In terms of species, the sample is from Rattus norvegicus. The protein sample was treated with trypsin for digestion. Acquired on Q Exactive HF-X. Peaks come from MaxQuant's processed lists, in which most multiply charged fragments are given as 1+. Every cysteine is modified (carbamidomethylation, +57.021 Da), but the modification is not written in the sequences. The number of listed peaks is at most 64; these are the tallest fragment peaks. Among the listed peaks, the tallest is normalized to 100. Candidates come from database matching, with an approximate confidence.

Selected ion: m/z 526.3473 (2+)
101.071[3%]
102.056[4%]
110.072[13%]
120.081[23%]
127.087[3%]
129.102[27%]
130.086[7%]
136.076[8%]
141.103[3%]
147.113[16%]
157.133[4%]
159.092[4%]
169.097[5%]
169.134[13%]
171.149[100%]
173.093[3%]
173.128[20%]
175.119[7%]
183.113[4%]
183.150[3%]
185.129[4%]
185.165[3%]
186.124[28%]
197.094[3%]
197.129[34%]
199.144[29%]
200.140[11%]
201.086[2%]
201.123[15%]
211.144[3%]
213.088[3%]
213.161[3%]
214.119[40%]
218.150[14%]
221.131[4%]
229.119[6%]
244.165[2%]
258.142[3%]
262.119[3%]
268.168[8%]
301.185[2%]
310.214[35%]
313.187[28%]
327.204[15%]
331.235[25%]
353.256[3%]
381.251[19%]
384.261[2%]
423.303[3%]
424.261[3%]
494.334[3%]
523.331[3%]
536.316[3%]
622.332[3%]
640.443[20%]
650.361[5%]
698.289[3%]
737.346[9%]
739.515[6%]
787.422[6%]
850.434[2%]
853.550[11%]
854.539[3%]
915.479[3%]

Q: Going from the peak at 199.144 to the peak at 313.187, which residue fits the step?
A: Difference 114.043, in line with asparagine (N) (residue mass 114.043).

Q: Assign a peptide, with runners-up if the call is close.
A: VVNVIPVIAK (0.99)

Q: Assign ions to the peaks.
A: y1 (147.113), y2 (218.150), y3 (331.235), y6 (640.443), y7 (739.515), y8 (853.550), b2 (199.144), b3 (313.187), y1-H2O (129.102), y1-NH3 (130.086), y2-H2O (200.140), y2-NH3 (201.123), a2 (171.149), int. VIP (310.214), int. NVI (327.204), int. PVIA (381.251)

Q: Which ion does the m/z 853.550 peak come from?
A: Ion: y8. m/z: 853.550. Corresponds to the last 8 residues (NVIPVIAK), charge 1+.

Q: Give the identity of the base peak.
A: At m/z 171.149: a2, corresponding to the first 2 residues (VV), charge 1+, minus CO.